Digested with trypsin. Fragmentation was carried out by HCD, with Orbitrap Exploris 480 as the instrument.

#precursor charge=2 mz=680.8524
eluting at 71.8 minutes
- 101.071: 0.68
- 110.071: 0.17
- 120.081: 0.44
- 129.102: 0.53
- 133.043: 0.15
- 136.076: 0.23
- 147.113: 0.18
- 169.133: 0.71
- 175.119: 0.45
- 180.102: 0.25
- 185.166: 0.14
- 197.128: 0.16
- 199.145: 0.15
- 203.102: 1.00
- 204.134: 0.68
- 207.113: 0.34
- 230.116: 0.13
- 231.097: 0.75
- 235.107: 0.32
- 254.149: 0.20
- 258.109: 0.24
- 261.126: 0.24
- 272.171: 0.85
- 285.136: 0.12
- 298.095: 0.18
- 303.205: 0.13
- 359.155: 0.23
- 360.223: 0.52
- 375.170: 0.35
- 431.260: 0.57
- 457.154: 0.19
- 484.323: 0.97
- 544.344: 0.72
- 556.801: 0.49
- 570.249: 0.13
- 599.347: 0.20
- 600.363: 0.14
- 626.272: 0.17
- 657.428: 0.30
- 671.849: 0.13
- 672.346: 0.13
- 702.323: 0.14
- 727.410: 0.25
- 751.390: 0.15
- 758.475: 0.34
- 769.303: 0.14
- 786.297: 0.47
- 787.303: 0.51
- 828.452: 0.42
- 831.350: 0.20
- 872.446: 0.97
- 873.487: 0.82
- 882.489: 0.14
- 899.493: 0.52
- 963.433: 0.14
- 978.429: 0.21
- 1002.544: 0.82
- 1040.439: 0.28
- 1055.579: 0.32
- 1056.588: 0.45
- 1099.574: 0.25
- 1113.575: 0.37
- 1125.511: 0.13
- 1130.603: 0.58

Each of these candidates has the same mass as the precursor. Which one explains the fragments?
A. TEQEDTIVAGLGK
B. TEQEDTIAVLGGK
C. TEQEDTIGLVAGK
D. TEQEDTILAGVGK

Select D (TEQEDTILAGVGK). Matched b and y ions stand at 10 for A, 10 for B, 10 for C and 12 for D.

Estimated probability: 99%
Fragment matches: 101.071 -> imm. Q, 129.102 -> y1-H2O, 147.113 -> y1, 203.102 -> a2, 204.134 -> y2, 231.097 -> b2, 303.205 -> y3, 359.155 -> b3, 360.223 -> y4, 431.260 -> y5, 544.344 -> y6, 556.801 -> y11-H2O²⁺, 657.428 -> y7, 671.849 -> p-H2O²⁺, 672.346 -> p-H2O²⁺ M+1, 758.475 -> y8, 1002.544 -> y10, 1113.575 -> y11-NH3, 1130.603 -> y11
Likely co-fragmented peptide: C[Carbamidomethyl]HLNTC[Carbamidomethyl]PVGVATQDPVLR, 3+, precursor 679.67. Ions: 175.119 -> y1, 298.095 -> b2, 484.323 -> y4, 599.347 -> y5, 626.272 -> b5, 727.410 -> y6, 786.297 -> b6, 828.452 -> y7, 899.493 -> y8, 1055.579 -> y10